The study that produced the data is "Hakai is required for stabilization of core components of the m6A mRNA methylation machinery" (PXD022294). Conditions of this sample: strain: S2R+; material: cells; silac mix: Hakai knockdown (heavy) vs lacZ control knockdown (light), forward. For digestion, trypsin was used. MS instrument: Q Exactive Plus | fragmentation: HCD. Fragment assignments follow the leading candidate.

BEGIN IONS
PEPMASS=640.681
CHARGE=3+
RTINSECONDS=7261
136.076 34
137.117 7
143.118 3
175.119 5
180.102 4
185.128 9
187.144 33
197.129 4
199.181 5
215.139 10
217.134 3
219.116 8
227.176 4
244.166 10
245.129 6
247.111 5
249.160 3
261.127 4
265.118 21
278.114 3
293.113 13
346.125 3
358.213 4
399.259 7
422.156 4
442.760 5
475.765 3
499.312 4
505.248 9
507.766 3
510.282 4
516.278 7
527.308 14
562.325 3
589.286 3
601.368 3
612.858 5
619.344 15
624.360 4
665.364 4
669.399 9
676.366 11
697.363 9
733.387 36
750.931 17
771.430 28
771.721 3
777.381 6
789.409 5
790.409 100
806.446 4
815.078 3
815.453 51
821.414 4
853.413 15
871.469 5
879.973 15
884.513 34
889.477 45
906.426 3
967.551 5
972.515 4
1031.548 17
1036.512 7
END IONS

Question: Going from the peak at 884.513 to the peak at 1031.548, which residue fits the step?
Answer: Here the gap is 147.035, a match for methionine (M) with oxidation with its residue mass of 147.035.

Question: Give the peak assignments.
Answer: y8 790.41, y9 889.48, y7 733.39, imm Y 136.08, b7 884.51, TI-CO internal 187.14, b6 771.43, YT internal 265.12, b8 1031.55, y5 619.34, b4 527.31, y6 676.37, TI internal 215.14, y1 185.13, PFLM[+15.9949] internal 505.25, y13++ 697.36, M[+15.9949]V-CO internal 219.12, y10 1036.51, y3 399.26, b8++ 516.28, PF internal 245.13, b8-CH4SO 967.55, b7++ 442.76, y9-H2O 871.47, M[+15.9949]V internal 247.11, b4-NH3 510.28, y10-CH4SO 972.52, LPF internal 358.21, y13-CH4SO++ 665.36, a4 499.31, TI-H2O internal 197.13, b5 624.36, LM[+15.9949] internal 261.13, y4 562.33, PF-CO internal 217.13, b8-NH3++ 507.77, YN internal 278.11

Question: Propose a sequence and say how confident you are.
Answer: {"K[+8.0142]YNLPFLM[+15.9949]VGGGGYTIR[+10.0083]": "almost certain, 99%"}

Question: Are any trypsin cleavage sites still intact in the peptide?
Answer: No site was missed.

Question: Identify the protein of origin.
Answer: Histone deacetylase HDAC1 (HDAC1, Q94517), residues 288 to 304 (not unique: other genes encoding it, 1).

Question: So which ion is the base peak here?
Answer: m/z 790.409, ion y8, the last 8 residues (GGGGYTIR), charge 1+.